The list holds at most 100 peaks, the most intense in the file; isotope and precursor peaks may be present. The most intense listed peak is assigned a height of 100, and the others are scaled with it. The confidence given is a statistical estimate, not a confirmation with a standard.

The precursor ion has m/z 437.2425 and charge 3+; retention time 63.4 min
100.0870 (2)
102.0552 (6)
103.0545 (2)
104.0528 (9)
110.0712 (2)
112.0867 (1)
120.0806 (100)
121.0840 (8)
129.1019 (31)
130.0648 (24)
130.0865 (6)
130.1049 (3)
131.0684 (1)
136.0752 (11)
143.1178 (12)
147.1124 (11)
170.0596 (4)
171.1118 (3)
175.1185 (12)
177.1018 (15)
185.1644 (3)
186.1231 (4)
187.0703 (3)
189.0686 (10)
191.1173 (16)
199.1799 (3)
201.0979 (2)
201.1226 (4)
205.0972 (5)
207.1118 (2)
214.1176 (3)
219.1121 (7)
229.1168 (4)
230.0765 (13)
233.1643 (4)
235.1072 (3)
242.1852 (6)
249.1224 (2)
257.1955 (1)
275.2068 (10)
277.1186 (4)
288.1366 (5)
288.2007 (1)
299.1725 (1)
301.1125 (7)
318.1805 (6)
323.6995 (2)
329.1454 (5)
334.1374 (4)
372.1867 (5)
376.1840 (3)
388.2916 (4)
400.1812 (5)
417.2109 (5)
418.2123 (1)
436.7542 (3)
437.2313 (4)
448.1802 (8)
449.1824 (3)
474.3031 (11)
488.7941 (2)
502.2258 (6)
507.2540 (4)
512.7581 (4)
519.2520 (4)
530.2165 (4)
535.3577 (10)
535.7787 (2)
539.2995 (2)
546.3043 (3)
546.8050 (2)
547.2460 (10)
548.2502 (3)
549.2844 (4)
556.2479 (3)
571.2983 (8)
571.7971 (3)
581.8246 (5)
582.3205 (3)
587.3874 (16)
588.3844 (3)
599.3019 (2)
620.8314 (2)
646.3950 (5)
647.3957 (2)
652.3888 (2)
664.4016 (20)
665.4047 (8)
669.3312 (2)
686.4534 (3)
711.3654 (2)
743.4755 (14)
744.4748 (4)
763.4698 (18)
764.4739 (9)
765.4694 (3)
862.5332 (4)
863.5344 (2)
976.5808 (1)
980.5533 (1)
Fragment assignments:
147.1124: y1 +K
275.2068: y2 +K
388.2916: y3 +L
535.3577: y4 +F
664.4016: y5 +E
763.4698: y6 +V
862.5332: y7 +V
976.5808: y8 +N
488.7941: y8^2+
546.3043: y9^2+ +D
581.8246: y10^2+ +A
219.1121: b2 +FA
334.1374: b3 +D
448.1802: b4 +N
547.2460: b5 +V
129.1019: y1-H2O
130.0865: y1-NH3
257.1955: y2-H2O
646.3950: y5-H2O
323.6995: y5-H2O^2+
201.0979: b2-H2O
530.2165: b5-NH3
191.1173: a2
519.2520: a5
186.1231: internal NV-CO
187.0703: internal AD
201.1226: internal VE-CO
214.1176: internal NV
229.1168: internal VE
230.0765: internal DN
242.1852: internal LK
249.1224: internal EF-CO
277.1186: internal EF
301.1125: internal ADN
329.1454: internal DNV
376.1840: internal VEF
400.1812: internal ADNV
102.0552: immonium E
120.0806: immonium F
121.0840: immonium F iso1
130.1049: y1-H2O iso1
449.1824: b4 iso1
546.8050: y9^2+ iso1
548.2502: b5 iso1
647.3957: y5-H2O iso1
665.4047: y5 iso1
764.4739: y6 iso1
863.5344: y7 iso1
First choice: FADNVVEFLKK [99%]
Modified residues: none; Molecular formula: C62H96N14O17; Theoretical neutral mass: 1308.7078 Da; Precursor mass error: -1.6 ppm; Cleavages seen: 10 of 10; Measured neutral mass: 1308.706 Da; Order taken from the database: none

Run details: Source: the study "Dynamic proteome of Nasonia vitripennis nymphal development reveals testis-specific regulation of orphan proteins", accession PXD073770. Derived from Nasonia vitripennis. The protease used was trypsin. Measurements were performed with Q Exactive HF as the instrument.